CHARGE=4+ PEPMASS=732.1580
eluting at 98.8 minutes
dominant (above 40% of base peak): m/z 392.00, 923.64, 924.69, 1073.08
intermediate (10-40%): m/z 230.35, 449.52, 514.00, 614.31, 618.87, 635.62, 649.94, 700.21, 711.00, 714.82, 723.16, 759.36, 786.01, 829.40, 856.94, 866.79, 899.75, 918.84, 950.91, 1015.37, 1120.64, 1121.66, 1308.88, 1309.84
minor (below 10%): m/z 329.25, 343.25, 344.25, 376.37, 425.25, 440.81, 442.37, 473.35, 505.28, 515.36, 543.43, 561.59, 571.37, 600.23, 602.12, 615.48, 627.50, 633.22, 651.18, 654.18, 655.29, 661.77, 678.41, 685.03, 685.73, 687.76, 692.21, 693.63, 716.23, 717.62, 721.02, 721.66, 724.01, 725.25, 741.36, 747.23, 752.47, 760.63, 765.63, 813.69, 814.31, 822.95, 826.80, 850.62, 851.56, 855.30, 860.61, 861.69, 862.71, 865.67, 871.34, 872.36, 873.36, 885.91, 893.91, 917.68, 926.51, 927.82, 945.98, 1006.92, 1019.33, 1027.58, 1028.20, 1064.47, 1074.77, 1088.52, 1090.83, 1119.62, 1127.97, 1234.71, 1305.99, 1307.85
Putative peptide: (tmt)-VIETSLAELNK(tmt)NEEDSYRK(tmt) (99%)
Mods: a TMT 6/10/11-plex tag on the N-terminus, a TMT 6/10/11-plex tag on K11 and a TMT 6/10/11-plex tag on K19
Elemental formula: C119[13C]12H216N29[15N]3O42
Calculated monoisotopic mass: 2924.6064 Da
Matched intensity: 34%
Bonds covered: 12 of 18
Protein's organism: Paratrimastix pyriformis
Order not shown by the fragments: T4-S5, A7-E8, N10-K11, N12-E13, S16-R18
Fragment assignments: b1 = 329.25; y1 = 376.37; y4 2+ = 392.00; b2 = 442.37; y5 2+ = 449.52; y6 2+ = 514.00; y2-NH3 = 515.36; b3 = 571.37; y11 3+ = 618.87; y8 2+ = 635.62; y14 3+ = 723.16; b5 = 759.36; y16 3+ = 786.01; b11 2+ = 829.40; y18 3+ = 866.79; y10 2+ = 871.34; y11 2+ = 927.82; b13 2+ = 950.91; b14 2+ = 1015.37; y13 2+ = 1027.58; b15 2+ = 1073.08

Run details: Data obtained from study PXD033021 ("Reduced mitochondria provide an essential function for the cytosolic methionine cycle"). The material is from Paratrimastix pyriformis. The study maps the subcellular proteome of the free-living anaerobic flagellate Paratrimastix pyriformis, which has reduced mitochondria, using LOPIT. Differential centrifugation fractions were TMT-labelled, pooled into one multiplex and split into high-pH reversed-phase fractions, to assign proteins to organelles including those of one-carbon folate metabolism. Peptides were generated by digestion with trypsin. Instrument: Orbitrap Fusion; fragmentation: CID. Fragment tolerance: 0.5 m/z.